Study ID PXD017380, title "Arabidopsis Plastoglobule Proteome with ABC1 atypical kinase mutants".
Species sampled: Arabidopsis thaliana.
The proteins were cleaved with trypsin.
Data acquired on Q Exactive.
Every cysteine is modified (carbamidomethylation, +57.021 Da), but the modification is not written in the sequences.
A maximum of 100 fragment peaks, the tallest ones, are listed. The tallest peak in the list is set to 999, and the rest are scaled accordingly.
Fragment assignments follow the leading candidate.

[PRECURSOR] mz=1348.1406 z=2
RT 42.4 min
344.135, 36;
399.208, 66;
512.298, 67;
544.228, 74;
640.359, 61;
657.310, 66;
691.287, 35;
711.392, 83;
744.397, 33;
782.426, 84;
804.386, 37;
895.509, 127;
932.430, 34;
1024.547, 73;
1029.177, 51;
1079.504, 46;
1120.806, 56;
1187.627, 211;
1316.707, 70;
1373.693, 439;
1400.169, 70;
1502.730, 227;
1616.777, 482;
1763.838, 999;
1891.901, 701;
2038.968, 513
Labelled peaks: 399.208 y_3, 512.298 y_4, 544.228 b_5, 640.359 y_5, 657.310 b_6, 711.392 y_6, 782.426 y_7, 804.386 b_7, 895.509 y_8, 932.430 b_8, 1024.547 y_9, 1079.504 b_9, 1187.627 y_10, 1373.693 y_12, 1502.730 y_13, 1616.777 y_14, 1763.838 y_15, 1891.901 y_16, 2038.968 y_17
Best candidate: AEDLDLFQFNEGEYELAAQLHSR
Match probability: 99%
Chemical formula: C119H175N31O41
Theoretical neutral mass: 2694.2562 Da
Bonds covered: 15 of 22
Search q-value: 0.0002
Measured neutral mass: 2694.267 Da